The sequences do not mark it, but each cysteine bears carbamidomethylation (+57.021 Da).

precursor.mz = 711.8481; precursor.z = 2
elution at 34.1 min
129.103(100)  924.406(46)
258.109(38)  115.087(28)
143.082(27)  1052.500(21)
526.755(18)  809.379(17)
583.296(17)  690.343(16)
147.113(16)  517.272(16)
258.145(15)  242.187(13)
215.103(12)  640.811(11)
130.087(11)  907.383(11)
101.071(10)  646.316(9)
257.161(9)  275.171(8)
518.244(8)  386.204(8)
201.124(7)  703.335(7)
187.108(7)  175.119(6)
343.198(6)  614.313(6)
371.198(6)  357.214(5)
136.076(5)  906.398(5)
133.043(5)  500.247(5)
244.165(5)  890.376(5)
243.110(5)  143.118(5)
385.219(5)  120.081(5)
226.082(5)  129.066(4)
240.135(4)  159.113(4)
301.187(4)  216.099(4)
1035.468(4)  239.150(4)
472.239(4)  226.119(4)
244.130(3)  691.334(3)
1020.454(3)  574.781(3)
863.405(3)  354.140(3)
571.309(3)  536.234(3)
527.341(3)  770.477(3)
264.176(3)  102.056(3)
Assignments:
147.113  y1
275.171  y2
517.272  y4
646.316  y5
809.379  y6
924.406  y7
1052.500  y8
526.755  y8^2
583.296  y9^2
640.811  y10^2
143.082  b1
258.109  b2
614.313  b5
1020.454  b8
129.103  y1-18
130.087  y1-17
257.161  y2-18
258.145  y2-17
385.219  y3-18
386.204  y3-17
500.247  y4-17
906.398  y7-18
907.383  y7-17
1035.468  y8-17
518.244  y8-17^2
574.781  y9-17^2
115.087  a1
343.198  a3
703.335  precursor-17^2
242.187  internal LK
243.110  internal NQ
244.130  internal KD
357.214  internal DLK
472.239  internal DLKD
536.234  internal KDYE
101.071  imm(Q)
102.056  imm(E)
136.076  imm(Y)
Peptide call: [+43.0058]-VDLKDYENQQK (prob. 90%)
Calculated monoisotopic mass: 1421.6787 Da
Precursor mass error: +2.1 ppm
Explained intensity: 80%
Backbone bonds with an ion: 10 of 10
Residues the ladder does not order: none

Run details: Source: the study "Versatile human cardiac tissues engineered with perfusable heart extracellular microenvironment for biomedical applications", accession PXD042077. The sample analysed here came from Sus scrofa domesticus. Sample details: material: decellularized heart extracellular matrix hydrogel. The proteins had been digested by trypsin. Instrument: Q Exactive HF; fragmentation: HCD.